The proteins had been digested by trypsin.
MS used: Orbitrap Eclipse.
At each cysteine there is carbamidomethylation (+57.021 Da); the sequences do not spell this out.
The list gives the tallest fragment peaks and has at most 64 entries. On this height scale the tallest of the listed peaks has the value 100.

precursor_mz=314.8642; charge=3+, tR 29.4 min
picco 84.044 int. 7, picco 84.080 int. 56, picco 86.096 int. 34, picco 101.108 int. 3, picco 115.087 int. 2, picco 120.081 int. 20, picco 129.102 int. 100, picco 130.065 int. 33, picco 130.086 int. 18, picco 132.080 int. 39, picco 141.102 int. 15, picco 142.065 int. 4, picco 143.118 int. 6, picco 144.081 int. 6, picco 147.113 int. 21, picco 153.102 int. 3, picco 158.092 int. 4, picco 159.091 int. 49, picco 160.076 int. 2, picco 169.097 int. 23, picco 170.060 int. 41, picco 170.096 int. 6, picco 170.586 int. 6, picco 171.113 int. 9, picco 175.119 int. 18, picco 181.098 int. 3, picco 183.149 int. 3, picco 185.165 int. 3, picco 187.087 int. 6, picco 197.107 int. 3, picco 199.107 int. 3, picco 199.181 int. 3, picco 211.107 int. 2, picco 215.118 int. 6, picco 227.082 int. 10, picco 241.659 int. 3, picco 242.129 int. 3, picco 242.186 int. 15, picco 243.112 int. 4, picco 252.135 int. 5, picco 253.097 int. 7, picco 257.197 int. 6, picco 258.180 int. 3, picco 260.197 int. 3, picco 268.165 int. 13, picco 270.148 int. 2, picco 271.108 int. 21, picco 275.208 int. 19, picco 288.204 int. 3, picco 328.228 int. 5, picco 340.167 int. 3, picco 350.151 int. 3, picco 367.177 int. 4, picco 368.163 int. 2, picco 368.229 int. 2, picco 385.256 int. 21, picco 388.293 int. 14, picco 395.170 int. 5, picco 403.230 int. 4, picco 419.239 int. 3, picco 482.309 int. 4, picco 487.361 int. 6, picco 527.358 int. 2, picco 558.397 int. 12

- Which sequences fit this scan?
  {"WTPAVLKK": "99%"}

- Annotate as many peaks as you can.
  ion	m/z
y1	147.113
y2	275.208
y3	388.293
y4	487.361
y5	558.397
y6++	328.228
y1-H2O	129.102
y1-NH3	130.086
y2-H2O	257.197
y2-NH3	258.180
b3-H2O	367.177
int(PAV)	268.165
immonium K-NH3	84.080
immonium L/I	86.096
immonium K	101.108
immonium W	159.091

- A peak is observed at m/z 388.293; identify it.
  m/z 388.293 represents y3, namely the last 3 residues (LKK), charge 1+.

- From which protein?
  Rhoptry neck protein 2 (RON2, B6KV60), residues 813 to 820.

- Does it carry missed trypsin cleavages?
  Cleavage did not occur after K7; the total is 1.